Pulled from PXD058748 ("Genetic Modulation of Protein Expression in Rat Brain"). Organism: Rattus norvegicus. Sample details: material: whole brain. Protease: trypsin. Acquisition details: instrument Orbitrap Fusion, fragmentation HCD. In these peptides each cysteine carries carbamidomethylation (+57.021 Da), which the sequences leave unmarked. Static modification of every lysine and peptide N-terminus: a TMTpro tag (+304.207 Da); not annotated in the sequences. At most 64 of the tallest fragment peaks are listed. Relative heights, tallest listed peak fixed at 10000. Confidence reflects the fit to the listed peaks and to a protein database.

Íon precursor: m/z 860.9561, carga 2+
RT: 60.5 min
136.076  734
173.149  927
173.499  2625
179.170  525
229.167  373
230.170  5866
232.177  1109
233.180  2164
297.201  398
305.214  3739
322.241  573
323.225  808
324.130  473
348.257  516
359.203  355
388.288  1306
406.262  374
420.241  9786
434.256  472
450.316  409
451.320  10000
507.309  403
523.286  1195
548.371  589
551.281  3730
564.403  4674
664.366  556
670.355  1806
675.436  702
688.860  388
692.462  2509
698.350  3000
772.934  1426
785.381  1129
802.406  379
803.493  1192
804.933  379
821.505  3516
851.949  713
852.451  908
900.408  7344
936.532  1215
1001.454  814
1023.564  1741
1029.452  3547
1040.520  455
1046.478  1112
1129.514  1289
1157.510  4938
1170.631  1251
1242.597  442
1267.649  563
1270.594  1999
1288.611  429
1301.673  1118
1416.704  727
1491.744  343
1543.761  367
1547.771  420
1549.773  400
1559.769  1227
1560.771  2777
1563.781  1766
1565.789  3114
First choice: DMFSDEQLK (99%)
Share of listed intensity explained: 66%
Bond coverage: 8 of 8
From protein: Rho guanine nucleotide exchange factor 9 (Arhgef9, Q9QX73)
Observed mass: 1719.898 Da
Peak identities: 451.320 -> y1, 564.403 -> y2, 692.462 -> y3, 821.505 -> y4, 936.532 -> y5, 1023.564 -> y6, 1170.631 -> y7, 1301.673 -> y8, 420.241 -> b1, 551.281 -> b2, 698.350 -> b3, 785.381 -> b4, 900.408 -> b5, 1029.452 -> b6, 1157.510 -> b7, 1270.594 -> b8, 675.436 -> y3-NH3, 803.493 -> y4-H2O, 523.286 -> a2, 670.355 -> a3, 1001.454 -> a6, 1129.514 -> a7, 1242.597 -> a8, 851.949 -> precursor-H2O++, 852.451 -> precursor-NH3++, 305.214 -> tag ion